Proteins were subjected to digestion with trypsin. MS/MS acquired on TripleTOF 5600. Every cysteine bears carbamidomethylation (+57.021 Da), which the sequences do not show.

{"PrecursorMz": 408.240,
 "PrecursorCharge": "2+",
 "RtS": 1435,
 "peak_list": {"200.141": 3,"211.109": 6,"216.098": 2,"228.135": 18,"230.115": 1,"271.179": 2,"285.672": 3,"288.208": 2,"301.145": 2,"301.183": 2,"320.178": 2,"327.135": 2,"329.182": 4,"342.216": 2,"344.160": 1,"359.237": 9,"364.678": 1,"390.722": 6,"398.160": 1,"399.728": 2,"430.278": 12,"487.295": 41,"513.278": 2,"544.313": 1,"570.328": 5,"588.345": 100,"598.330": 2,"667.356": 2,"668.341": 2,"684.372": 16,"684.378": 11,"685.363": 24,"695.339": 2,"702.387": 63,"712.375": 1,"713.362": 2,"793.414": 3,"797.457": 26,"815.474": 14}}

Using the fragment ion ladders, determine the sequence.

In neutral form, the 2+ precursor at m/z 408.240 has a mass of 814.465 Da.

y ladder, read from the C-terminal end, beginning with water plus a proton (19.018):
y2 288.208: +269.190 = possibly L/I + R (order not shown)
y3 359.237: +71.029 = A
y4 430.278: +71.041 = A
y5 487.295: +57.017 = G
y6 588.345: +101.050 = T
y7 702.387: +114.042 = N
MH+ exceeds the last y ion by 113.09, corresponding to L/I

b series from the N-terminal end, starting value H+ (1.007):
b2 228.135: +227.128 = possibly A + R, or L/I + N, or Q + V (order not shown)
b3 329.182: +101.047 = T

From these steps alone: LNTGAA<gap 269.190>. Each L may be isoleucine.

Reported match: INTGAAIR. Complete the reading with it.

269.190 Da is IR, whose residues add up to 269.185.
The peptide's calculated mass is 814.466 Da.

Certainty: 0.99
Assigned peaks: [(200.14, "a2"), (211.11, "b2-NH3"), (216.10, "int(NT)"), (228.14, "b2"), (230.12, "int(TGA)"), (271.18, "y2-NH3"), (285.67, "y6-H2O 2+"), (288.21, "y2"), (301.18, "a3"), (329.18, "b3"), (342.22, "y3-NH3"), (359.24, "y3"), (399.73, "precursor-NH3 2+"), (430.28, "y4"), (487.30, "y5"), (570.33, "y6-H2O"), (588.35, "y6"), (684.38, "y7-H2O"), (685.36, "y7-NH3"), (702.39, "y7"), (815.47, "precursor")]